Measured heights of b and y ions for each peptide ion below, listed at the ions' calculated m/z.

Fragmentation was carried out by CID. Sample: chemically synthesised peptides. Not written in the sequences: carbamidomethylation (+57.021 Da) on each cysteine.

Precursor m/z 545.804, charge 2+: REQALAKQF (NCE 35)
166.086[0.01] (y1)
286.151[0.02] (b2)
294.145[0.11] (y2)
399.235[0.01] (b7++)
414.210[0.02] (b3)
422.240[0.08] (y3)
463.264[0.63] (b8++)
485.247[0.04] (b4)
493.277[0.07] (y4)
598.331[0.19] (b5)
606.361[0.01] (y5)
669.368[0.40] (b6)
797.463[1.00] (b7)

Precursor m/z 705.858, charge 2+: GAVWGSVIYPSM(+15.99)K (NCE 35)
228.134[0.02] (b3)
294.148[0.02] (y2)
381.180[0.03] (y3)
414.214[0.15] (b4)
427.228[0.01] (y7++)
470.744[0.01] (y8++)
471.235[0.09] (b5)
478.233[1.00] (y4)
499.255[0.13] (y9++)
558.267[0.31] (b6)
592.294[0.39] (y10++)
641.296[0.87] (y5)
657.336[0.25] (b7)
677.347[0.36] (y12++)
754.380[0.54] (y6)
770.420[0.36] (b8)
853.449[0.09] (y7)
933.483[0.66] (b9)
940.481[0.12] (y8)
997.502[0.26] (y9)
1030.536[0.03] (b10)
1117.568[0.01] (b11)
1183.582[0.06] (y10)
1264.603[0.05] (b12)

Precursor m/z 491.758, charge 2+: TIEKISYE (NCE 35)
148.060[0.02] (y1)
215.139[0.25] (b2)
311.124[0.07] (y2)
344.182[0.03] (b3)
398.156[0.02] (y3)
418.232[0.02] (b7++)
441.234[0.09] (y7++)
472.277[0.01] (b4)
511.240[0.01] (y4)
585.361[0.03] (b5)
639.335[0.07] (y5)
672.393[0.07] (b6)
768.377[1.00] (y6)
835.456[0.07] (b7)